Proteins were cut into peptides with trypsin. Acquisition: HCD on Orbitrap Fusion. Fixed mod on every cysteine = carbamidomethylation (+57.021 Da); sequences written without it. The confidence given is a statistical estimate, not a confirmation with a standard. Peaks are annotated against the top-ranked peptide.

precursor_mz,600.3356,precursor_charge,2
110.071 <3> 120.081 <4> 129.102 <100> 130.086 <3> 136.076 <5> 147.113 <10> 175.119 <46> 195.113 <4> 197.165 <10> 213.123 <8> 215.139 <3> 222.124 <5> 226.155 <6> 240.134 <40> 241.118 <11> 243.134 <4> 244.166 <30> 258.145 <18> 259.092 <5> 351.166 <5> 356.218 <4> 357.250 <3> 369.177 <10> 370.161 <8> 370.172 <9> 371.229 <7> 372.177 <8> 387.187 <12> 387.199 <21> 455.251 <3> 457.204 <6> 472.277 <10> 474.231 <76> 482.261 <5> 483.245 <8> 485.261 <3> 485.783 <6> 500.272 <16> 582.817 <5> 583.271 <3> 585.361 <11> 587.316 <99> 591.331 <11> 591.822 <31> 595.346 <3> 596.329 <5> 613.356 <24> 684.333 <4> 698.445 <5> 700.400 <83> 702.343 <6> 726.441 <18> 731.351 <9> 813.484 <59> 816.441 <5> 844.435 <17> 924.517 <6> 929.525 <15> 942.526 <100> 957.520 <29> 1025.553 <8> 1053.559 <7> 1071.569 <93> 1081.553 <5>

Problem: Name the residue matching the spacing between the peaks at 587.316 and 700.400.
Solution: The distance between the peaks is 113.084, which fits the residue mass of leucine or isoleucine (L/I), 113.084.

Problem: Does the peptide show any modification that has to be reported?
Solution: No reportable modification.

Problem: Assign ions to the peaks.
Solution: y1 = 175.119, int. EL-CO = 215.139, b2-H2O = 240.134, b2-NH3 = 241.118, int. EL = 243.134, b2 = 258.145, int. EE = 259.092, int. ELL = 356.218, b3-H2O = 369.177, b3-NH3 = 370.161, y3-NH3 = 370.172, int. EEL = 372.177, b3 = 387.187, y3 = 387.199, y4-NH3 = 457.204, a4 = 472.277, y4 = 474.231, b4-H2O = 482.261, b4-NH3 = 483.245, int. EELL = 485.261, b4 = 500.272, a5 = 585.361, y5 = 587.316, p-H2O^2 = 591.331, p-NH3^2 = 591.822, b5-H2O = 595.346, b5-NH3 = 596.329, b5 = 613.356, a6 = 698.445, y6 = 700.400, b6 = 726.441, y8-H2O = 924.517, y8 = 942.526, b9 = 1025.553, y9-H2O = 1053.559, y9 = 1071.569

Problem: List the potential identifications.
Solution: KEELLLSPDR (prob. 99%)